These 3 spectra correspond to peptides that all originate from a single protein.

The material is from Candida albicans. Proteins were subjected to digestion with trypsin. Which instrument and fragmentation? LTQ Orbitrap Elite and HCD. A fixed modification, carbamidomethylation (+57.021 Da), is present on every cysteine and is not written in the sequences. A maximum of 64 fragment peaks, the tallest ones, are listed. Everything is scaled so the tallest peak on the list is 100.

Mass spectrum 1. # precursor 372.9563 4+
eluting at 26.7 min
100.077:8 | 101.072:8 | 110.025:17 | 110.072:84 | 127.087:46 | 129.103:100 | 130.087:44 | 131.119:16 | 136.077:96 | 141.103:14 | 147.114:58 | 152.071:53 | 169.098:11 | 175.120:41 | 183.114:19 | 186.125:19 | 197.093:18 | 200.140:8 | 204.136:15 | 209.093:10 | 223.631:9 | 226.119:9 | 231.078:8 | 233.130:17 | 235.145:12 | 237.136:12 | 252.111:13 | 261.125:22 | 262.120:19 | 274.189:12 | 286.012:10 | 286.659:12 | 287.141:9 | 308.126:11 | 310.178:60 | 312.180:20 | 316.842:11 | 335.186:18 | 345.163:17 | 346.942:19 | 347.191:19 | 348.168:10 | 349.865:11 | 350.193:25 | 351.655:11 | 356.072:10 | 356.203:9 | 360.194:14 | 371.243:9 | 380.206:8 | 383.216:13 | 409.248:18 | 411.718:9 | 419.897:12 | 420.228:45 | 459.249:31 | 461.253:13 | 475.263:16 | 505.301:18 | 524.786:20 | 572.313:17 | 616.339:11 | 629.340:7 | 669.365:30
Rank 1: NVQVHNKPYVYK [0.99]
Fragment assignments:
100.077:8 unknown | 101.072:8 imm. Q | 110.025:17 unknown | 110.072:84 imm. H | 127.087:46 unknown | 129.103:100 y1-H2O | 130.087:44 y1-NH3 | 131.119:16 unknown | 136.077:96 imm. Y | 141.103:14 unknown | 147.114:58 y1 | 152.071:53 unknown | 169.098:11 unknown | 175.120:41 unknown | 183.114:19 unknown | 186.125:19 a2 | 197.093:18 b2-NH3 | 200.140:8 unknown | 204.136:15 unknown | 209.093:10 unknown | 223.631:9 unknown | 226.119:9 unknown | 231.078:8 unknown | 233.130:17 int(PY-CO) | 235.145:12 unknown | 237.136:12 int(VH) | 252.111:13 int(HN) | 261.125:22 int(PY) | 262.120:19 unknown | 274.189:12 unknown | 286.012:10 unknown | 286.659:12 y4^2 | 287.141:9 unknown | 308.126:11 unknown | 310.178:60 y2 | 312.180:20 unknown | 316.842:11 unknown | 335.186:18 y5^2 | 345.163:17 unknown | 346.942:19 unknown | 347.191:19 unknown | 348.168:10 unknown | 349.865:11 unknown | 350.193:25 y8^3 | 351.655:11 unknown | 356.072:10 unknown | 356.203:9 unknown | 360.194:14 int(PYV) | 371.243:9 unknown | 380.206:8 int(HNK) | 383.216:13 y9^3 | 409.248:18 y3 | 411.718:9 unknown | 419.897:12 unknown | 420.228:45 unknown | 459.249:31 unknown | 461.253:13 unknown | 475.263:16 unknown | 505.301:18 unknown | 524.786:20 y8^2 | 572.313:17 y4 | 616.339:11 unknown | 629.340:7 unknown | 669.365:30 y5

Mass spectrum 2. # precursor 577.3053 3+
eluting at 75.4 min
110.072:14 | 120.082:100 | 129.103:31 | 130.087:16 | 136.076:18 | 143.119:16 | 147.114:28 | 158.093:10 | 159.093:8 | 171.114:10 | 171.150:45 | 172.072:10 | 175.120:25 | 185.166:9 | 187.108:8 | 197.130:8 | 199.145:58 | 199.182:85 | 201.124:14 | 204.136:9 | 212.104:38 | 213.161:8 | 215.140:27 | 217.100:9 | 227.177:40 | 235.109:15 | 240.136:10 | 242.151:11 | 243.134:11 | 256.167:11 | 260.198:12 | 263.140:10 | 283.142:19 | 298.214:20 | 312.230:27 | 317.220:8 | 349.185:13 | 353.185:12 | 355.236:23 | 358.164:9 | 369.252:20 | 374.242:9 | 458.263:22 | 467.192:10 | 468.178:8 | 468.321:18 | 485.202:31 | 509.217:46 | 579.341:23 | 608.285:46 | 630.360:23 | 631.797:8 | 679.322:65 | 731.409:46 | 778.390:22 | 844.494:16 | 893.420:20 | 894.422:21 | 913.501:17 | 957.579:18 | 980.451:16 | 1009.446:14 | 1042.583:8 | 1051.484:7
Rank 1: IIAAVPNASDVAVCSSR [0.99]
Fragment assignments:
110.072:14 unknown | 120.082:100 unknown | 129.103:31 unknown | 130.087:16 unknown | 136.076:18 unknown | 143.119:16 unknown | 147.114:28 unknown | 158.093:10 y1-NH3 | 159.093:8 unknown | 171.114:10 unknown | 171.150:45 unknown | 172.072:10 unknown | 175.120:25 y1 | 185.166:9 unknown | 187.108:8 unknown | 197.130:8 unknown | 199.145:58 unknown | 199.182:85 a2 | 201.124:14 unknown | 204.136:9 unknown | 212.104:38 unknown | 213.161:8 unknown | 215.140:27 unknown | 217.100:9 unknown | 227.177:40 b2 | 235.109:15 unknown | 240.136:10 unknown | 242.151:11 int(AAV) | 243.134:11 unknown | 256.167:11 int(IAA) | 260.198:12 unknown | 263.140:10 unknown | 283.142:19 int(PNA) | 298.214:20 b3 | 312.230:27 unknown | 317.220:8 unknown | 349.185:13 y3 | 353.185:12 unknown | 355.236:23 int(IAAV) | 358.164:9 unknown | 369.252:20 b4 | 374.242:9 unknown | 458.263:22 unknown | 467.192:10 unknown | 468.178:8 unknown | 468.321:18 b5 | 485.202:31 int(PNASD) | 509.217:46 y4 | 579.341:23 unknown | 608.285:46 y5 | 630.360:23 unknown | 631.797:8 y12^2 | 679.322:65 y6 | 731.409:46 unknown | 778.390:22 y7 | 844.494:16 unknown | 893.420:20 y8 | 894.422:21 y8 M+1 | 913.501:17 unknown | 957.579:18 unknown | 980.451:16 y9 | 1009.446:14 unknown | 1042.583:8 unknown | 1051.484:7 y10

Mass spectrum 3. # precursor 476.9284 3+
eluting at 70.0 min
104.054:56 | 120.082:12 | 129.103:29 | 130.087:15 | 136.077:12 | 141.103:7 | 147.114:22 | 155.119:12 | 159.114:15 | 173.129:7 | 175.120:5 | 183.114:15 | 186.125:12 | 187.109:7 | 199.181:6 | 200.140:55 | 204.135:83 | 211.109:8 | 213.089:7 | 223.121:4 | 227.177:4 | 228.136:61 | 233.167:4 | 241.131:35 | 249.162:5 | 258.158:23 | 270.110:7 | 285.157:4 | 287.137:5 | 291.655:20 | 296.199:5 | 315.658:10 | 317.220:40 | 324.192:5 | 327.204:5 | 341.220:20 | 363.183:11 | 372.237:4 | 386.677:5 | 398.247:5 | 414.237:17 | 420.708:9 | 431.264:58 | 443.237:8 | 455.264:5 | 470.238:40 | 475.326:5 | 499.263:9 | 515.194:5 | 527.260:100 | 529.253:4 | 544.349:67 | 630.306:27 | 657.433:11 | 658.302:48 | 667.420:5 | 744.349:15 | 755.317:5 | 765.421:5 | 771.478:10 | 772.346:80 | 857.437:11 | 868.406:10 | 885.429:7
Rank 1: TRPDGMNIINIGK [0.99]
Fragment assignments:
104.054:56 imm. M | 120.082:12 unknown | 129.103:29 y1-H2O | 130.087:15 y1-NH3 | 136.077:12 unknown | 141.103:7 unknown | 147.114:22 y1 | 155.119:12 unknown | 159.114:15 y3^2 | 173.129:7 unknown | 175.120:5 unknown | 183.114:15 unknown | 186.125:12 y2-H2O | 187.109:7 y2-NH3 | 199.181:6 int(II-CO) | 200.140:55 int(NI-CO) | 204.135:83 y2 | 211.109:8 unknown | 213.089:7 int(PD) | 223.121:4 unknown | 227.177:4 int(II) | 228.136:61 int(NI) | 233.167:4 unknown | 241.131:35 b2-NH3 | 249.162:5 unknown | 258.158:23 b2 | 270.110:7 int(PDG) | 285.157:4 int(NIG) | 287.137:5 unknown | 291.655:20 unknown | 296.199:5 unknown | 315.658:10 unknown | 317.220:40 y3 | 324.192:5 unknown | 327.204:5 unknown | 341.220:20 int(NII) | 363.183:11 unknown | 372.237:4 unknown | 386.677:5 b7^2 | 398.247:5 unknown | 414.237:17 y4-NH3 | 420.708:9 unknown | 431.264:58 y4 | 443.237:8 unknown | 455.264:5 int(NIIN) | 470.238:40 b4 | 475.326:5 unknown | 499.263:9 a5 | 515.194:5 int(PDGMN) | 527.260:100 b5 | 529.253:4 unknown | 544.349:67 y5 | 630.306:27 a6 | 657.433:11 y6 | 658.302:48 b6 | 667.420:5 unknown | 744.349:15 a7 | 755.317:5 b7-NH3 | 765.421:5 unknown | 771.478:10 y7 | 772.346:80 b7 | 857.437:11 a8 | 868.406:10 b8-NH3 | 885.429:7 b8

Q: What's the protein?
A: Small ribosomal subunit protein uS2 (RPS0, O42817).

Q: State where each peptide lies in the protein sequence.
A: NVQVHNKPYVYK (28-39), TRPDGMNIINIGK (40-52), IIAAVPNASDVAVCSSR (63-79).

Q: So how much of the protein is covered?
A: Of 261 residues, they cover 42 (16%).